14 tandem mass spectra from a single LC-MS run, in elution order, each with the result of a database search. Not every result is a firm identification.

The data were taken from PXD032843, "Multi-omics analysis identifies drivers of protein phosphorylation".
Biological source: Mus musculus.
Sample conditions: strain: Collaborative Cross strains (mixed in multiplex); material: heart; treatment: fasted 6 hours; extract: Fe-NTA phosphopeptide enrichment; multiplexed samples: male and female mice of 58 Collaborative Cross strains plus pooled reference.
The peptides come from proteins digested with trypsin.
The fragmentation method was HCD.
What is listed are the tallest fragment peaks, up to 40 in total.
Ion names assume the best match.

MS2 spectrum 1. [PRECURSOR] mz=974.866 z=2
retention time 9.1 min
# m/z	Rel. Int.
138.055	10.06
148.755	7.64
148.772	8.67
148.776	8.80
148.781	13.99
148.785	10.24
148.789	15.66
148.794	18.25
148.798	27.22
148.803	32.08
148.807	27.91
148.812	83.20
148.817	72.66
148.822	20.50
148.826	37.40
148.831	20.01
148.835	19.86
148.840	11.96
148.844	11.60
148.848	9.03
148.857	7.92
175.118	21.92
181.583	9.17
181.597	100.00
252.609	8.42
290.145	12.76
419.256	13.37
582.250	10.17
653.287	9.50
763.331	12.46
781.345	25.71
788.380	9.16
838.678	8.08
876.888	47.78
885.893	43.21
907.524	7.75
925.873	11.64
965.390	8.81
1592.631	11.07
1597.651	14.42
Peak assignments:
175.118: y1
290.145: y2
419.256: b2
582.250: y4
653.287: y5
763.331: y6-H2O
781.345: y6
788.380: b6-H3PO4
925.873: precursor-H3PO4^2+
965.390: y8-H3PO4
Top hit: (tmtpro)-GGQS(ph)GDS(ph)DQAYEDR (almost certain, 99%)
From protein: Myosin XVIIIb (Myo18b, E9PV66); Stretches of unproven order: G1-G2, Q3-D8, Y11-E12

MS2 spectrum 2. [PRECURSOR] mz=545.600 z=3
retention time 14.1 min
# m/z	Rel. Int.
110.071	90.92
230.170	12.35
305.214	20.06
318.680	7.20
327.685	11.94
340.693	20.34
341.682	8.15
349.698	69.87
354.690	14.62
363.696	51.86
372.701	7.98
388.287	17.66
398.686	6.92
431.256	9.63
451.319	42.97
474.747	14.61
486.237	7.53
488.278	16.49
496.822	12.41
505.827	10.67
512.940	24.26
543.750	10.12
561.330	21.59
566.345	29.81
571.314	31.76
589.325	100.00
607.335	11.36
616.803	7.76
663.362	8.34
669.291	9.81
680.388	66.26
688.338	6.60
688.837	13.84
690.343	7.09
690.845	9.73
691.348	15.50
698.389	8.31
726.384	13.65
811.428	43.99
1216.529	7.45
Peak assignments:
110.071: imm(H)
305.214: tag ion
363.696: b5-H3PO4^2+
431.256: b2-H3PO4
451.319: y1
474.747: y5^2+
486.237: b7-H3PO4^2+
488.278: b3-H3PO4
512.940: precursor-H3PO4^3+
543.750: b8-H3PO4^2+
566.345: y2
589.325: b4-H3PO4
663.362: y3-NH3
669.291: b4-H2O
680.388: y3
726.384: b5-H3PO4
811.428: y4
Top hit: (tmtpro)-GS(ph)GTHMNDK(tmtpro) (almost certain, 99%)
From protein: Basigin (Bsg, P18572); Stretches of unproven order: G1-T4

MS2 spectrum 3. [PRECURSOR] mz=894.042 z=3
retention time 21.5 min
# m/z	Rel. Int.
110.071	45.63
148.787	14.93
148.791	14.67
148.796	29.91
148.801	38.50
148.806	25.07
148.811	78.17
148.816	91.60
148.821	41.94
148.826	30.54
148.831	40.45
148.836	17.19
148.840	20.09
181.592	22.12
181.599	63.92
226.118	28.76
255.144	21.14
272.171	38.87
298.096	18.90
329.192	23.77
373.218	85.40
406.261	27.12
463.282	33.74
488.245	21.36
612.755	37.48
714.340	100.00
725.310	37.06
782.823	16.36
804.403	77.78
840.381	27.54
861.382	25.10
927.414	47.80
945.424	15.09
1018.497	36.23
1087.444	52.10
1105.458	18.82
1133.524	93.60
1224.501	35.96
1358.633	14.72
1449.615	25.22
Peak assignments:
110.071: imm(H)
226.118: int(PQ)
255.144: y2-NH3
272.171: y2
298.096: int(HC(cam))
373.218: y3
406.261: b1
463.282: b2
488.245: y4
612.755: y11-H3PO4^2+
714.340: y6
725.310: y13-H3PO4^2+
782.823: y14-H3PO4^2+
804.403: b5
840.381: y8-H3PO4
861.382: precursor-H3PO4^3+
927.414: y9-H3PO4
1018.497: b7
1087.444: y10-H3PO4
1105.458: b18-H3PO4^2+
1133.524: b8
1224.501: y11-H3PO4
1358.633: b10
1449.615: y13-H3PO4
Top hit: (tmtpro)-TGPEDVDDPQHC(cam)SGS(ph)PEDTPR (almost certain, 98%)
Stretches of unproven order: P3-D5, V6-D7, P9-Q10, H11-S15, P16-E17, P20-R21

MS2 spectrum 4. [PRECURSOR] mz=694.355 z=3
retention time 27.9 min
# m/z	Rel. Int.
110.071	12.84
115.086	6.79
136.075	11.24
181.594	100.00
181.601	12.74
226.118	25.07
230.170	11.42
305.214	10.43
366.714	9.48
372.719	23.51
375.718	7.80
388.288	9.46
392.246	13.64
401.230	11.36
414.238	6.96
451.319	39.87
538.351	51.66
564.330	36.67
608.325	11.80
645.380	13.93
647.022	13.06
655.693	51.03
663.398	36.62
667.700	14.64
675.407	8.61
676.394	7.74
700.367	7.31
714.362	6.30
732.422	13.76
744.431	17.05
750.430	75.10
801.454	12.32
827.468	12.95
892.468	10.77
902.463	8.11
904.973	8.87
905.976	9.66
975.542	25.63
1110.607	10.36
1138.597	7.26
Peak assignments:
110.071: imm(H)
136.075: imm(Y)
226.118: int(PQ)
305.214: tag ion
372.719: y4-H3PO4^2+
392.246: b1
451.319: y1
538.351: y2
564.330: b3
663.398: b4
675.407: y3
732.422: b5-H2O
744.431: y4-H3PO4
750.430: b5
975.542: b7
1110.607: a8
1138.597: b8
Top hit: (tmtpro)-SATVSPQYTS(ph)HSK(tmtpro) (almost certain, 98%)
From protein: Sorbin and SH3 domain containing 1 (Sorbs1, A0A5F8MPJ2); Stretches of unproven order: A2-T3, P6-Q7, T9-S10

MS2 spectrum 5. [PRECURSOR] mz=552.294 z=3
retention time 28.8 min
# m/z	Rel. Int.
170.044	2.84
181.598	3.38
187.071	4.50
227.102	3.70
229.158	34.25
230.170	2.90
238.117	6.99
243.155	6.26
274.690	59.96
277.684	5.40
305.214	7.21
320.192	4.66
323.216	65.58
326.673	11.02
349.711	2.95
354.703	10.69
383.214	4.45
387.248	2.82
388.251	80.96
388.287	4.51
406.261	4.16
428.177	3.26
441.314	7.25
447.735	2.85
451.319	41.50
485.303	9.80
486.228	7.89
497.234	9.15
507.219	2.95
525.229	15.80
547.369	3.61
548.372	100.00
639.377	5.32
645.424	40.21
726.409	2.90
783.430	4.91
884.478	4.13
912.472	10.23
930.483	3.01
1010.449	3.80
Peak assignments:
187.071: int(GE)
227.102: int(EP)
274.690: y2^2+
305.214: tag ion
323.216: y3^2+
428.177: int(PGSGE)
451.319: y1
485.303: b2-H3PO4
486.228: b1
525.229: int(PPGSGE)
548.372: y2
639.377: b4-H3PO4
645.424: y3
726.409: b5-H3PO4
783.430: b6-H3PO4
912.472: b7-H3PO4
1010.449: b7
Top hit: (tmtpro)-T(ph)PPGSGEPPK(tmtpro) (almost certain, 99%)
From protein: Microtubule-associated protein tau (Mapt, P10637); Stretches of unproven order: P2-E7

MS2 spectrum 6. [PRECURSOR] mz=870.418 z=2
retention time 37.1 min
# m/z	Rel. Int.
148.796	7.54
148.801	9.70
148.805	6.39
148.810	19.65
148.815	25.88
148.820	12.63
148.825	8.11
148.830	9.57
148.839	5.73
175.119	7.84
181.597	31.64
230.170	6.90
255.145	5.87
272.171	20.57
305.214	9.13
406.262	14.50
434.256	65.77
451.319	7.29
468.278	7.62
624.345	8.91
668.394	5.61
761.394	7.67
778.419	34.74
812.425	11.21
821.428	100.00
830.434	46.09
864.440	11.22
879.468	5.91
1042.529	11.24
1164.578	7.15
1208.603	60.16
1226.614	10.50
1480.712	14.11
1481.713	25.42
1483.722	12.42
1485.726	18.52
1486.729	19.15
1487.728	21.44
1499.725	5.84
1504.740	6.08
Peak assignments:
175.119: y1
255.145: y2-NH3
272.171: y2
305.214: tag ion
406.262: a1
434.256: b1
624.345: y6
761.394: y8-NH3
778.419: y8
821.428: precursor-H3PO4^2+
864.440: b5-H3PO4
879.468: y9
1042.529: y10
1208.603: y12-H3PO4
Top hit: (tmtpro)-EPS(ph)YTPGPPSAPR (almost certain, 98%)
From protein: Titin (Ttn, A2ASS6); Stretches of unproven order: P2-S3, P6-G7, P8-A11

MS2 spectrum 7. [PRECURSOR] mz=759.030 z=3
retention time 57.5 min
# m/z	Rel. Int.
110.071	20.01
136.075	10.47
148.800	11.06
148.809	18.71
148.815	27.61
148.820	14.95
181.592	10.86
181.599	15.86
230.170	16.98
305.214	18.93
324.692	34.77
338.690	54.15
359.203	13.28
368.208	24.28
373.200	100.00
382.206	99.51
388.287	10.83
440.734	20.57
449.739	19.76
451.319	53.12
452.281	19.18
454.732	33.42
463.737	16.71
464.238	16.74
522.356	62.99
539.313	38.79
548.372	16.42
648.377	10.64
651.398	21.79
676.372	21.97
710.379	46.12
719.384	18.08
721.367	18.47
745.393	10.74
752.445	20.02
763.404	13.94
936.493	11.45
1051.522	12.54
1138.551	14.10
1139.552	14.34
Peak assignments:
110.071: imm(H)
136.075: imm(Y)
305.214: tag ion
338.690: b3^2+
373.200: b4-H2O^2+
382.206: b4^2+
451.319: y1
452.281: b1
454.732: b5-H2O^2+
463.737: b5^2+
464.238: b5^2+ isotope
522.356: y2
539.313: b2
648.377: a3
651.398: y3
676.372: b3
745.393: b4-H2O
752.445: y4
763.404: b4
936.493: y6-H3PO4
1051.522: y7-H3PO4
1138.551: y8-H3PO4
1139.552: y8-H3PO4 isotope
Top hit: (tmtpro)-FSHSYLSDS(ph)DTEAK(tmtpro) (highly likely, 90%); alternatively (tmtpro)-FSHSYLS(ph)DSDTEAK(tmtpro) (less likely, 5%)
From protein: Unconventional myosin-XVIIIa (Myo18a, Q9JMH9); Stretches of unproven order: L6-D10

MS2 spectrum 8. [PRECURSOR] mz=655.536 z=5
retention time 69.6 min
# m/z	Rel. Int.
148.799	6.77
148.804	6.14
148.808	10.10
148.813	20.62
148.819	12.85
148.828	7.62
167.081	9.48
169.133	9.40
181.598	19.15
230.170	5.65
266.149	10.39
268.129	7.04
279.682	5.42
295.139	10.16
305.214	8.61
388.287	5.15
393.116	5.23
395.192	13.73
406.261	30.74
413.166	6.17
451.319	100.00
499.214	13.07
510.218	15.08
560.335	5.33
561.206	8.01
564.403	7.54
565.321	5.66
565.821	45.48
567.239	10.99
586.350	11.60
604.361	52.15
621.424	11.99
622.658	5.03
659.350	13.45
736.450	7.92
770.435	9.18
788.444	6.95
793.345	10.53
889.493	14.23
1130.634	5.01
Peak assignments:
266.149: int(PAP)
305.214: tag ion
393.116: int(PNT(ph))
395.192: int(PPAE)
406.261: b1
413.166: int(PAED)
451.319: y1
499.214: int(PGDTQ)
510.218: int(PPAED)
561.206: int(PNT(ph)PA)
564.403: y2
565.821: y8^2+
567.239: int(PPAEDG)
586.350: b3-H2O
604.361: b3
621.424: y3
736.450: y4
770.435: b5-H2O
788.444: b5
889.493: b6
1130.634: y8
Top hit: (tmtpro)-TPTPSTPGDTQPNT(ph)PAPVPPAEDGIK(tmtpro) (about even, 60%); alternatively (tmtpro)-TPTPSTPGDT(ph)QPNTPAPVPPAEDGIK(tmtpro) (less likely, 25%)
From protein: Chromodomain-helicase-DNA-binding protein 4 (Chd4, Q6PDQ2)

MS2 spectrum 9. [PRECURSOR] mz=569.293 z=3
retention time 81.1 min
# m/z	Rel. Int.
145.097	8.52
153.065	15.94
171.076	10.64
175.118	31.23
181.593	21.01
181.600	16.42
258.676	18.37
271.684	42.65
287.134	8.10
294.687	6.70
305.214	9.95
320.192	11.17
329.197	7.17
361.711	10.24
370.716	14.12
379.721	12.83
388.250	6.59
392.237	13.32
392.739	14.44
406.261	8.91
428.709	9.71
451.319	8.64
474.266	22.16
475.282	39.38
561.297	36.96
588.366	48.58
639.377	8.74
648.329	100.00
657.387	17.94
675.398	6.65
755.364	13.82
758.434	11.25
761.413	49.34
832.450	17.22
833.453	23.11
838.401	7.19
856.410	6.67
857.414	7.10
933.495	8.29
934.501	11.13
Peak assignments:
175.118: y1
287.134: y2-NH3
305.214: tag ion
406.261: b1
474.266: y4
475.282: b2-H3PO4
561.297: y5
588.366: b3-H3PO4
648.329: y6
675.398: b4-H3PO4
755.364: b4-H2O
761.413: y7
832.450: y8
856.410: b5-H2O
857.414: b5-H2O isotope
933.495: y9
Top hit: (tmtpro)-TS(ph)LSTALSSGLER (highly likely, 95%)
From protein: Rab11 family-interacting protein 5 (Rab11fip5, Q8R361); Stretches of unproven order: S2-S4, G10-E12

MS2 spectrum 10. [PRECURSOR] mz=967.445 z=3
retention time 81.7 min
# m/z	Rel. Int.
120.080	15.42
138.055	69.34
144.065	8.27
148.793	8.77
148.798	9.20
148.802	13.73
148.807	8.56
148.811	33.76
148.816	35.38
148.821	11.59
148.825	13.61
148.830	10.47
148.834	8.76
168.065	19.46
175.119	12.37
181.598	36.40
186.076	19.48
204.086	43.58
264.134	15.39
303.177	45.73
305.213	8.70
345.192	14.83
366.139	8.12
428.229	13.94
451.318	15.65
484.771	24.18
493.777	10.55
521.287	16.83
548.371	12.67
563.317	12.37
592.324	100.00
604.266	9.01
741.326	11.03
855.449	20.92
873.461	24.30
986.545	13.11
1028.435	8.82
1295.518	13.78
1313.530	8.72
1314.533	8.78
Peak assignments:
120.080: imm(F)
175.119: y1
303.177: y2
305.213: tag ion
521.287: b2
592.324: b3
604.266: y5
741.326: y6
855.449: b6-H2O
873.461: b6
986.545: b7
1028.435: y9
1313.530: y12-H3PO4
1314.533: y12-H3PO4 isotope
Top hit: (tmtpro)-SEAPPSLVSFAVS(ph)SEGTEHGEDQR (less likely, 35%); alternatively (tmtpro)-SEAPPSLVSFAVSS(ph)EGTEHGEDQR (less likely, 30%); alternatively (tmtpro)-SEAPPSLVS(ph)FAVSSEGTEHGEDQR (less likely, 20%)
From protein: Synaptopodin-2 (Synpo2, Q91YE8)

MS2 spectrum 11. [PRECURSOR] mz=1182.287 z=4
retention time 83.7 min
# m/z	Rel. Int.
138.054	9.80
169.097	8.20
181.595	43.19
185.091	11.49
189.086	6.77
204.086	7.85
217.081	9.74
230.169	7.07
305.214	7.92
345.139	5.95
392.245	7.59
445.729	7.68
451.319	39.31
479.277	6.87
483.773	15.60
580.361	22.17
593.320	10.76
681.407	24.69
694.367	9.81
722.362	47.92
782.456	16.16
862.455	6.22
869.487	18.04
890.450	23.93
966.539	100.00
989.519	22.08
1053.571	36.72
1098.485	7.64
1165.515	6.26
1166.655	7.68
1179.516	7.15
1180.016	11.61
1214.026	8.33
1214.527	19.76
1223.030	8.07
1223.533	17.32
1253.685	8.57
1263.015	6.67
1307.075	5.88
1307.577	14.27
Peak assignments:
169.097: int(PA)
185.091: int(SP)
189.086: int(TS)
217.081: int(ES)
305.214: tag ion
345.139: int(SEQ)
392.245: b1
451.319: y1
479.277: b2
483.773: y6^2+
580.361: y2
593.320: b3
681.407: y3
694.367: a4
722.362: b4
782.456: y4
862.455: a6
869.487: y5
890.450: b6
966.539: y6
989.519: b7
1053.571: y7
1166.655: y8
1179.516: b18-H3PO4^2+
1180.016: b18-H3PO4^2+ isotope
1223.030: b19-H3PO4^2+
1223.533: b19-H3PO4^2+ isotope
1253.685: y9
1263.015: b19-H2O^2+
1307.075: b21-H3PO4^2+
1307.577: b21-H3PO4^2+ isotope
Top hit: (tmtpro)-SSNEPAVFS(ph)EDDEERESYSPAMTSVSEQSLSPSTTEK(tmtpro) (about even, 45%); alternatively (tmtpro)-SSNEPAVFSEDDEERES(ph)YSPAMTSVSEQSLSPSTTEK(tmtpro) (less likely, 25%); alternatively (tmtpro)-SSNEPAVFSEDDEERESYS(ph)PAMTSVSEQSLSPSTTEK(tmtpro) (less likely, 25%)
From protein: Cardiomyopathy-associated protein 5 (Cmya5, Q70KF4)

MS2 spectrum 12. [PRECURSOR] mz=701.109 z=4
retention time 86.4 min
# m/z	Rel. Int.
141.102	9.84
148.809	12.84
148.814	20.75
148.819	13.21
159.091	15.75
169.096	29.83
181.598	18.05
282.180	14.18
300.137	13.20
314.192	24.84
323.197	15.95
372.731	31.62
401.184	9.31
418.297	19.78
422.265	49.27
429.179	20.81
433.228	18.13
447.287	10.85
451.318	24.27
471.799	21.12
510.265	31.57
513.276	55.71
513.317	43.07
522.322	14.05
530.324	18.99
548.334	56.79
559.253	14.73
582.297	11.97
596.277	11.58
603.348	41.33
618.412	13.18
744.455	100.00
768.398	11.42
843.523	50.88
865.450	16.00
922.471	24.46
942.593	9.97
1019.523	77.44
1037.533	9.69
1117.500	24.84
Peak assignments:
141.102: int(AP-CO)
169.096: int(AP)
300.137: int(PAM)
429.179: int(PAME)
433.228: y9-H3PO4^2+
447.287: b2
510.265: y11-H3PO4^2+
513.276: y5
530.324: b3-H2O
548.334: b3
559.253: y11^2+
582.297: y6-H3PO4
744.455: b5
768.398: y8-H3PO4
843.523: b6
865.450: y9-H3PO4
922.471: y10-H3PO4
942.593: b7
1019.523: y11-H3PO4
1117.500: y11
Top hit: (tmtpro)-AATPVVVTAAAPAMEPGPSVS(ph)PGPSR (highly likely, 85%)
From protein: Tripartite motif-containing 35 (Trim35, A0A0R4J031); Stretches of unproven order: A1-A2, P4-V5, T8-E15, P16-S21, P22-R26

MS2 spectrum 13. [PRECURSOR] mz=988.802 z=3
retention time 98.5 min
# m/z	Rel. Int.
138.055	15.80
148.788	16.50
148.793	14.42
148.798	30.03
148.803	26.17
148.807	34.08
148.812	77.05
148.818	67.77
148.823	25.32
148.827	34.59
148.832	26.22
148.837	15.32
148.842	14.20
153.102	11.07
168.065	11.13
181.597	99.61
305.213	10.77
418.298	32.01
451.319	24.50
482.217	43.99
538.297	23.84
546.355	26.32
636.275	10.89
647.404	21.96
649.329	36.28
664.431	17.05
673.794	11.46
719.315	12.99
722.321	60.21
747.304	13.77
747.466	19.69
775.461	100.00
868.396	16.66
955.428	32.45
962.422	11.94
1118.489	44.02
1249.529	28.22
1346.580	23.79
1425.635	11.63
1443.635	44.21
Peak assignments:
305.213: tag ion
418.298: b1
482.217: y3
546.355: b2
647.404: b3
673.794: y11^2+
722.321: y12^2+
747.466: a4
775.461: b4
868.396: y7
955.428: y8
1118.489: y9
1249.529: y10
1346.580: y11
1425.635: y12-H2O
1443.635: y12
Top hit: (tmtpro)-LQTQPPS(ph)LSGQPPMYSGTLDC(cam)FR (about even, 60%); alternatively (tmtpro)-LQTQPPSLS(ph)GQPPMYSGTLDC(cam)FR (less likely, 35%)
From protein: Mitochondrial carnitine/acylcarnitine carrier protein (Slc25a20, Q9Z2Z6)

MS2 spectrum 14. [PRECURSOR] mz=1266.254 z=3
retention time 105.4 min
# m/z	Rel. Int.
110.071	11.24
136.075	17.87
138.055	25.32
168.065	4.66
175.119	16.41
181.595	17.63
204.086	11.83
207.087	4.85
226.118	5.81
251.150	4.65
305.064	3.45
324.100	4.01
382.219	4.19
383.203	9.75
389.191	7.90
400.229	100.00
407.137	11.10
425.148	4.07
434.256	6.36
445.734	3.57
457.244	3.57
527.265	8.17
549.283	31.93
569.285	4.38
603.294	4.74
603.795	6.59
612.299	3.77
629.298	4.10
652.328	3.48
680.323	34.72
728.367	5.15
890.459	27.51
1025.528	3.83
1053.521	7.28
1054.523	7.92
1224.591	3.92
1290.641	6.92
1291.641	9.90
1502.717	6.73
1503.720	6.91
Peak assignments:
110.071: imm(H)
136.075: imm(Y)
175.119: y1
226.118: int(PQ)
251.150: int(IH)
305.064: int(HS(ph))
324.100: int(C(cam)Y)
382.219: y3-H2O
383.203: y3-NH3
400.229: y3
407.137: int(C(cam)YT-H2O)
425.148: int(C(cam)YT)
434.256: b1
549.283: b2
629.298: y5
652.328: a3
680.323: b3
728.367: y6
890.459: b5
1025.528: a6
1053.521: b6
1054.523: b6 isotope
1290.641: y12
1291.641: y12 isotope
1502.717: y14
1503.720: y14 isotope
Top hit: (tmtpro)-EDMPLYTSVC(cam)YTIIHS(ph)PDGSGTFIVNDPQR (about even, 50%); alternatively (tmtpro)-EDMPLYTS(ph)VC(cam)YTIIHSPDGSGTFIVNDPQR (less likely, 25%); alternatively (tmtpro)-EDMPLYT(ph)SVC(cam)YTIIHSPDGSGTFIVNDPQR (less likely, 10%)
From protein: Titin (Ttn, A2ASS6)